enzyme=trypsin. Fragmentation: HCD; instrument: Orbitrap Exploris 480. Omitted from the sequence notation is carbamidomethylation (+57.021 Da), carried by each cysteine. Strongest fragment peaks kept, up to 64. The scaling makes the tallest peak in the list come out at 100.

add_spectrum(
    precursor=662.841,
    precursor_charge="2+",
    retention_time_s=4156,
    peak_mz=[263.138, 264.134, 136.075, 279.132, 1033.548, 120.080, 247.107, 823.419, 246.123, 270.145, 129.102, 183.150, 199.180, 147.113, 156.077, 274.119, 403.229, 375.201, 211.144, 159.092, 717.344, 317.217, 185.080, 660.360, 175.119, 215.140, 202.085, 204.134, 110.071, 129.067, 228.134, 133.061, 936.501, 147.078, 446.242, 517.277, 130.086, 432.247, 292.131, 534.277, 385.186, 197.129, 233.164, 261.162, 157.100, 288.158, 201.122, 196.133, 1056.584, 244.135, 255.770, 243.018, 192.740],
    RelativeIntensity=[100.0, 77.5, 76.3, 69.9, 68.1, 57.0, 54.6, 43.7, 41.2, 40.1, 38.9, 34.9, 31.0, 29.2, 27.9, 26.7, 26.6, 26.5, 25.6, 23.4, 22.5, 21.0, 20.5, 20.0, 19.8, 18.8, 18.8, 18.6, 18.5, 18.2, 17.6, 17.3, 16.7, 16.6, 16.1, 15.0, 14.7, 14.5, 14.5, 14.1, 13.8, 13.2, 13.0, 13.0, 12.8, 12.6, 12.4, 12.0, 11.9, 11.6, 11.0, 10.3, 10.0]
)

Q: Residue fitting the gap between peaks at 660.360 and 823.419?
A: Observed difference: 163.059. Matching residue: tyrosine (Y). Residue mass: 163.063.

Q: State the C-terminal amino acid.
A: K, that is, lysine.

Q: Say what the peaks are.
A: y1-H2O = 129.10 | y1-NH3 = 130.09 | immonium Y = 136.08 | y1 = 147.11 | y2 = 204.13 | a2 = 264.13 | b2-H2O = 274.12 | b2 = 292.13 | y3 = 317.22 | y4 = 432.25 | y9++ = 517.28 | y6 = 660.36 | internal PLYDLD = 717.34 | y7 = 823.42 | y8 = 936.50 | y9 = 1033.55

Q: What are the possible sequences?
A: {"QYPLYDLDLGK": 0.99}

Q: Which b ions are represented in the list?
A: b2.

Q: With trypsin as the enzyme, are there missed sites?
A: Zero.

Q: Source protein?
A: Desmoplakin (DSP, P15924), residues 845 to 855.